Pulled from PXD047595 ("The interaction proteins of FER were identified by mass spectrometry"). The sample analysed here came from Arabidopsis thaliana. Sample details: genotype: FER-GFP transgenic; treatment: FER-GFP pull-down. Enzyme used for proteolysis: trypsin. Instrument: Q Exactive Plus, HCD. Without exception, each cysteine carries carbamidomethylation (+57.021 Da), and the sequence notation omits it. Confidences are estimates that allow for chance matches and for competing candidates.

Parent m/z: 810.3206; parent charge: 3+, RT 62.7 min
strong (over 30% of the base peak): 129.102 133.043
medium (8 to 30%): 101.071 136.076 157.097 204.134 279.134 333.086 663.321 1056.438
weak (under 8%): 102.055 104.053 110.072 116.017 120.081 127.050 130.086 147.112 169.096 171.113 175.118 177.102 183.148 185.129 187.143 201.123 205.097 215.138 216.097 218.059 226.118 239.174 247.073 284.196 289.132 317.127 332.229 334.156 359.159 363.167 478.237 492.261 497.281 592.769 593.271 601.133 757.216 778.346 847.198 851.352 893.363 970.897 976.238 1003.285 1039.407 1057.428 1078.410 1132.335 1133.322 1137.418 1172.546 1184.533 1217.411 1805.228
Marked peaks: 102.055 E immonium | 104.053 M immonium | 129.102 a2 | 130.086 y1-NH3 | 133.043 C(cam) immonium | 136.076 Y immonium | 147.112 y1 | 157.097 b2 | 204.134 y2 | 218.059 CG internal | 247.073 DM internal | 289.132 a3 | 317.127 b3 | 332.229 y3 | 333.086 CGD internal | 492.261 y4 | 592.769 y10++ | 593.271 y10++ 13C | 663.321 y6 | 757.216 b7 | 778.346 y7 | 893.363 y8 | 970.897 y16++ | 1003.285 b9 | 1039.407 y9-NH3 | 1056.438 y9 | 1132.335 b10 | 1184.533 y10
Likeliest peptide: GVCGDMDMDEIKYDDGNCKGK + a sodium ion in place of a proton (+21.982 Da) (site open), 90%